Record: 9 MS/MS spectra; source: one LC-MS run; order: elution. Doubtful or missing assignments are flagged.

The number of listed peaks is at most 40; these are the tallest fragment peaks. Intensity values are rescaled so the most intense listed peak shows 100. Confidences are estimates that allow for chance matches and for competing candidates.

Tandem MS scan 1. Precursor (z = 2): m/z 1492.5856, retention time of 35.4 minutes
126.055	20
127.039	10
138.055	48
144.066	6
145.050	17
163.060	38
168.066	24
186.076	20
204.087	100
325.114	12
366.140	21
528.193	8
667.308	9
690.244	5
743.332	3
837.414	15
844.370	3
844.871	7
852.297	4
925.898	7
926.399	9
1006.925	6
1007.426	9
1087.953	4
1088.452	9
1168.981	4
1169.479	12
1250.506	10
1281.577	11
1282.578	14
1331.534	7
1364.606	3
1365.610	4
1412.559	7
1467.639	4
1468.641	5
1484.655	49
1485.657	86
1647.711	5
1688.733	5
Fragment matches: -
Assignment: unassigned

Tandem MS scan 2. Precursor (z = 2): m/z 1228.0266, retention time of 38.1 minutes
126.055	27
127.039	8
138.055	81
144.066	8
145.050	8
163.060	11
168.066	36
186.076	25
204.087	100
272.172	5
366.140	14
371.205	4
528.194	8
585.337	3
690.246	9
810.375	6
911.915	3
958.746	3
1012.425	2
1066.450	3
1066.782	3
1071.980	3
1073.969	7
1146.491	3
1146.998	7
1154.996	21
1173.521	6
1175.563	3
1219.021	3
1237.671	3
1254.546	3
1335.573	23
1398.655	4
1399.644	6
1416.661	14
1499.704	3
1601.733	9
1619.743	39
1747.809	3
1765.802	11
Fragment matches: -
Assignment: not identified

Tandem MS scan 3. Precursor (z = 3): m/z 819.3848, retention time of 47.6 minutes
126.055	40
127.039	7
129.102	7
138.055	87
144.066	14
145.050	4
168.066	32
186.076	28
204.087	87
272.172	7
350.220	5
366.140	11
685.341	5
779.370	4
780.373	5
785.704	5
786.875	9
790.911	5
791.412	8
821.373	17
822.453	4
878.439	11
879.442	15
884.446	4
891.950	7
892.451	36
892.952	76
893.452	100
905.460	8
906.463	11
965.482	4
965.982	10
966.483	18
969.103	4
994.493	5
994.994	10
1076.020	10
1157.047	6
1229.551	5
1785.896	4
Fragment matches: -
Assignment: not identified

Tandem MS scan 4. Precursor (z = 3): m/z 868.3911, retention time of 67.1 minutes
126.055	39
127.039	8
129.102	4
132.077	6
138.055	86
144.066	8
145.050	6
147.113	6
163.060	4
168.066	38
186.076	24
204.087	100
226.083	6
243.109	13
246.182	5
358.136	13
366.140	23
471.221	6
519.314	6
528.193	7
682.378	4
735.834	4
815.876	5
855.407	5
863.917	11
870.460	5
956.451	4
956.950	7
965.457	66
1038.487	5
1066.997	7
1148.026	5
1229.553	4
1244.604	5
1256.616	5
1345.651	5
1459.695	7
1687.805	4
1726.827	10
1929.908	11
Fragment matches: 147.113 -> y1+ +K | 246.182 -> y2+ +V | 519.314 -> y5+ +SSV | 682.378 -> y6+ +Y | 870.460 -> y8+ +ST | 1256.616 -> y12+ | 243.109 -> b2+ +NQ | 358.136 -> b3+ +D | 471.221 -> b4+ +L | 129.102 -> y1-H2O+ | 226.083 -> b2-NH3+ | 138.055 -> oxonium HexNAc fragment | 144.066 -> oxonium HexNAc fragment | 168.066 -> oxonium HexNAc-2H2O | 186.076 -> oxonium HexNAc-H2O | 204.087 -> oxonium HexNAc | 366.140 -> oxonium HexHexNAc | 528.193 -> oxonium Hex2HexNAc | 863.917 -> Y0++ | 965.457 -> Y1++ | 1038.487 -> Y1+Fuc++ | 1066.997 -> Y2++ | 1148.026 -> Y3++ | 1726.827 -> Y0+ | 1929.908 -> Y1+
Assignment: NQDLNTGN(HexNAc2Hex2Fuc1)STYSSVVK - good
Monoisotopic mass: 2602.1393 Da
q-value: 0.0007

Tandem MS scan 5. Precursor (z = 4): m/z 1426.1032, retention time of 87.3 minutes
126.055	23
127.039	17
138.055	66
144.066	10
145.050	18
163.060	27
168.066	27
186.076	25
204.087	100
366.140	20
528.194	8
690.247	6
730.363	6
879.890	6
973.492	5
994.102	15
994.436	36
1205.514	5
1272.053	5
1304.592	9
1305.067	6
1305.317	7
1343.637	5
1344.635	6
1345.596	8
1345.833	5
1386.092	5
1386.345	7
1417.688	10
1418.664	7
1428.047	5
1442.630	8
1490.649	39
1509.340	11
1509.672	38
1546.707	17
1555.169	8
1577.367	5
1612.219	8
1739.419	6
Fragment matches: -
Assignment: none found

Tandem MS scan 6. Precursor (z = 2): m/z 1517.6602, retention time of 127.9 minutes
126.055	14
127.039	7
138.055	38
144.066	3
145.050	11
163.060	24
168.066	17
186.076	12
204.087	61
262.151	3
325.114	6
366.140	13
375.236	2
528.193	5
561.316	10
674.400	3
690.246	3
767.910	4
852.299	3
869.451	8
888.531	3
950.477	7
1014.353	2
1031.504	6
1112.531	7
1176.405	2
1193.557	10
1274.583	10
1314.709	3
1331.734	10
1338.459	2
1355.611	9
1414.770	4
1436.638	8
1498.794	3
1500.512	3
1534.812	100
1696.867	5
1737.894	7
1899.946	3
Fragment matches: 262.151 -> y2+ +SR | 375.236 -> y3+ +I | 561.316 -> y4+ +W | 674.400 -> y5+ +I | 888.531 -> y7+ +TL | 138.055 -> oxonium HexNAc fragment | 144.066 -> oxonium HexNAc fragment | 168.066 -> oxonium HexNAc-2H2O | 186.076 -> oxonium HexNAc-H2O | 204.087 -> oxonium HexNAc | 366.140 -> oxonium HexHexNAc | 528.193 -> oxonium Hex2HexNAc | 767.910 -> Y1++ | 869.451 -> Y2++ | 950.477 -> Y3++ | 1031.504 -> Y4++ | 1112.531 -> Y5++ | 1331.734 -> Y0+ | 1534.812 -> Y1+ | 1737.894 -> Y2+ | 1899.946 -> Y3+
Assignment: LSN(HexNAc2Hex8)ETLIWISR - good
Monoisotopic mass: 3033.3058 Da
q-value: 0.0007

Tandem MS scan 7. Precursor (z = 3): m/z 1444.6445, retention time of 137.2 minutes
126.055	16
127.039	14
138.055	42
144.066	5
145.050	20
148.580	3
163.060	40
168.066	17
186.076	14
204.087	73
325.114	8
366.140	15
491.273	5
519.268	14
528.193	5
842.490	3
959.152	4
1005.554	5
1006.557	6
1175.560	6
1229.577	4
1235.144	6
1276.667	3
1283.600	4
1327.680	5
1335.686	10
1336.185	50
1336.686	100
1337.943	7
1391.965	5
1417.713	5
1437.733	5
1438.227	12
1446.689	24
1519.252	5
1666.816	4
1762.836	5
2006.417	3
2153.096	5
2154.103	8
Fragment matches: -
Assignment: no peptide assigned

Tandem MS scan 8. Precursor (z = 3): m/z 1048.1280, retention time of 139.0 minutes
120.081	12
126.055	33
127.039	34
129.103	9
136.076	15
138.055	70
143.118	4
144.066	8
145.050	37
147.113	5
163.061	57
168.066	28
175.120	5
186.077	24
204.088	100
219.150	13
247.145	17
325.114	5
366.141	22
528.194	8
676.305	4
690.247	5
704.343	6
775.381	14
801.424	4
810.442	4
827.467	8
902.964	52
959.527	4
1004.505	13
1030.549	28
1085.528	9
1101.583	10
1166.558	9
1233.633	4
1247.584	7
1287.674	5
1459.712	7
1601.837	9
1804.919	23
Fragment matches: 147.113 -> y1+ +K | 827.467 -> y7+ | 247.145 -> b2+ +VF | 704.343 -> b6+ | 775.381 -> b7+ +A | 129.103 -> y1-H2O+ | 810.442 -> y7-NH3+ | 219.150 -> a2+ | 138.055 -> oxonium HexNAc fragment | 144.066 -> oxonium HexNAc fragment | 168.066 -> oxonium HexNAc-2H2O | 186.077 -> oxonium HexNAc-H2O | 204.088 -> oxonium HexNAc | 366.141 -> oxonium HexHexNAc | 528.194 -> oxonium Hex2HexNAc | 801.424 -> Y0++ | 902.964 -> Y1++ | 1004.505 -> Y2++ | 1085.528 -> Y3++ | 1166.558 -> Y4++ | 1247.584 -> Y5++ | 1601.837 -> Y0+ | 1804.919 -> Y1+ | 120.081 -> imm F
Assignment: VFVGDWAPEVLQN(HexNAc2Hex7)K - good
Monoisotopic mass: 3141.3535 Da
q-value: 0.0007

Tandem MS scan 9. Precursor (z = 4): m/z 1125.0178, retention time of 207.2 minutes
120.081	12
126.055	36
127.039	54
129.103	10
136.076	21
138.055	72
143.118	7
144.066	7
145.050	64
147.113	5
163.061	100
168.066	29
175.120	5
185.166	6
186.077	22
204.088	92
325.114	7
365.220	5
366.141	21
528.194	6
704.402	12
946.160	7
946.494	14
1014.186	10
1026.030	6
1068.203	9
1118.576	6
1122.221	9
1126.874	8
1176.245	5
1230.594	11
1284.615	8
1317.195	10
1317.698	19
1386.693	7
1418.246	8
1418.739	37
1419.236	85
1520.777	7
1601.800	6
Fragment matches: -
Assignment: no peptide assigned

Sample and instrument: The sample was sourced from Bombyx mori. Experimental condition: extract: HILIC glycopeptide enrichment, trypsin in-solution digest. Proteins were proteolysed with trypsin. Spectra were recorded on Q Exactive HF using HCD fragmentation.